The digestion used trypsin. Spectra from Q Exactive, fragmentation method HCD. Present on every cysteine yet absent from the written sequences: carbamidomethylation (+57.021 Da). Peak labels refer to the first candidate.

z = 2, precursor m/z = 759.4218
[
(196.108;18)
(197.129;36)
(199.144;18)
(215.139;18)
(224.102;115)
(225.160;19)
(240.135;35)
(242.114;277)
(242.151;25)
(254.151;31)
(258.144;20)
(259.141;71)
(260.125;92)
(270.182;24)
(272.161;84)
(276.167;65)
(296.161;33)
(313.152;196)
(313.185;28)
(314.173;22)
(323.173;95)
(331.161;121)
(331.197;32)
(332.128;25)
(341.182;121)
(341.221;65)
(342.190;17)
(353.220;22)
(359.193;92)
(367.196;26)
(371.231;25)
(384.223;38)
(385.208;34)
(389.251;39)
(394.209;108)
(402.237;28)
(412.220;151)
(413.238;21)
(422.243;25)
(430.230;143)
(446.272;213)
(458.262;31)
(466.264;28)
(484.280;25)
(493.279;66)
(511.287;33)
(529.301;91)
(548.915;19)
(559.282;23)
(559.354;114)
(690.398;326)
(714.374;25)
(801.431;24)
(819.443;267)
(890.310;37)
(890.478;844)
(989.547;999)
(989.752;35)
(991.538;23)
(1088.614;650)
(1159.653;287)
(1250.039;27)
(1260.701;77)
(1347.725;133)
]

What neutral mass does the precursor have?
1516.829 Da, calculated as (m/z − 1.00728) × 2.

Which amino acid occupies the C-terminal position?
Arginine (R).

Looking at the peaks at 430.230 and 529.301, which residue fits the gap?
The match is valine (V): gap 99.071, residue mass 99.068.

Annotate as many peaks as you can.
mz,ion
276.167,y2
389.251,y3
446.272,y4
559.354,y5
690.398,y6
819.443,y7
890.478,y8
989.547,y9
1088.614,y10
1159.653,y11
1260.701,y12
1347.725,y13
258.144,b3
359.193,b4
430.230,b5
529.301,b6
259.141,y2-NH3
801.431,y7-H2O
240.135,b3-H2O
341.182,b4-H2O
412.220,b5-H2O
511.287,b6-H2O
331.197,a4
402.237,a5
197.129,int(LT-H2O)
199.144,int(VV)
215.139,int(LT)
242.114,int(AST-H2O)
254.151,int(TAV-H2O)
260.125,int(AST)
270.182,int(AVV)
272.161,int(TAV)
331.161,int(ASTA)
332.128,int(AEM)
341.221,int(AVVA)
371.231,int(TAVV)

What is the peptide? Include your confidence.
VASTAVVAEMLGLTR [99%]

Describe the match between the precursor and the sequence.
Expected m/z 759.4214; deviation +0.5 ppm.

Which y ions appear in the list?
y2, y3, y4, y5, y6, y7, y8, y9, y10, y11, y12 and y13.

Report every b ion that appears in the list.
b3, b4, b5 and b6.

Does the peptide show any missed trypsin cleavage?
Zero missed sites.